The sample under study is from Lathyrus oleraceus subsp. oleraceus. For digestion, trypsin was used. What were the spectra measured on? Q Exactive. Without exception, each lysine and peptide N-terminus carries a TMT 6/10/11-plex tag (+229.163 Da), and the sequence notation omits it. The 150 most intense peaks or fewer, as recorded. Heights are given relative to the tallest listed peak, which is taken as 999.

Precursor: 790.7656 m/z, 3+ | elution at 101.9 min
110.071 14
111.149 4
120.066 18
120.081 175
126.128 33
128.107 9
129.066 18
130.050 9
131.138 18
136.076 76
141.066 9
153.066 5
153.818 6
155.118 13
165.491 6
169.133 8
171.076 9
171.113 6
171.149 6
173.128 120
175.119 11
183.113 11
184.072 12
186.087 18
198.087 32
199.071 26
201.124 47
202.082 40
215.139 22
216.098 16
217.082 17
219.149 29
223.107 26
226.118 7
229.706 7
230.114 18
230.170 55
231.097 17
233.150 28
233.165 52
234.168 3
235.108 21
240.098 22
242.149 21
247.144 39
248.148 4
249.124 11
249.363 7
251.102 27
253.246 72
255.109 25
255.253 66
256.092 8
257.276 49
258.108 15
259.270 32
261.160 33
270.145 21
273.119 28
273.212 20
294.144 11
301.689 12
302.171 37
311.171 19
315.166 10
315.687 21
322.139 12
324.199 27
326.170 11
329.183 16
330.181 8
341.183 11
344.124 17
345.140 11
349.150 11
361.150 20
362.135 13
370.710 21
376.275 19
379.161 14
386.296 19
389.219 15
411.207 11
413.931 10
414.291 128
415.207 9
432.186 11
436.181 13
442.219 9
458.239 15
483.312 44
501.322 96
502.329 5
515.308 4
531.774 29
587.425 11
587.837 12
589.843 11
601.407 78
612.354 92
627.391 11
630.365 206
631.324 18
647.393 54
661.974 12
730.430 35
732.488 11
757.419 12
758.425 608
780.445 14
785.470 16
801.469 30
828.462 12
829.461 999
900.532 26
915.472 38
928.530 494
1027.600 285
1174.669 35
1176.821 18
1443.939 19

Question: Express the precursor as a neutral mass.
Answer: It comes to 2369.275 Da, via (m/z − 1.00728) × 3.

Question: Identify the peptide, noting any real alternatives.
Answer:
  AISEQAVVFLQSYANSISLT, 99%

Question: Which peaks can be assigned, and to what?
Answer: 120.066 y1, 120.081 F immonium, 126.128 reporter ion, 131.138 reporter ion, 136.076 Y immonium, 171.113 internal AV, 173.128 internal IS-CO, 183.113 internal IS-H2O, 184.072 internal NS-H2O, 186.087 internal AN, 198.087 internal QS-H2O, 199.071 internal SE-H2O, 201.124 internal IS, 202.082 internal NS, 215.139 y2-H2O, 216.098 internal QS, 217.082 internal SE, 219.149 internal VF-CO, 223.107 internal SY-CO, 230.114 internal EQ-CO, 230.170 whole tag, 233.150 y2, 233.165 internal FL-CO, 234.168 internal FL-CO 13C, 235.108 internal YA, 240.098 internal EQ-H2O, 242.149 internal LQ, 247.144 internal VF, 248.148 internal VF 13C, 251.102 internal SY, 255.109 internal ANS-H2O, 258.108 internal EQ, 261.160 internal FL, 273.119 internal ANS, 273.212 a1, 302.171 y3-H2O, 311.171 internal LQS-H2O, 315.166 internal NSI, 322.139 internal SYA, 329.183 internal LQS, 345.140 internal SEQ, 349.150 internal YAN, 361.150 internal QSY-H2O, 379.161 internal QSY, 386.296 a2, 389.219 internal FLQ, 414.291 b2, 436.181 internal SYAN, 483.312 b3-H2O, 501.322 b3, 502.329 b3 13C, 612.354 b4-H2O, 630.365 b4, 730.430 a5, 758.425 b5, 801.469 a6, 829.461 b6, 900.532 a7, 928.530 b7, 1027.600 b8, 1174.669 b9

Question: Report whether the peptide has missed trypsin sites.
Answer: No missed cleavages.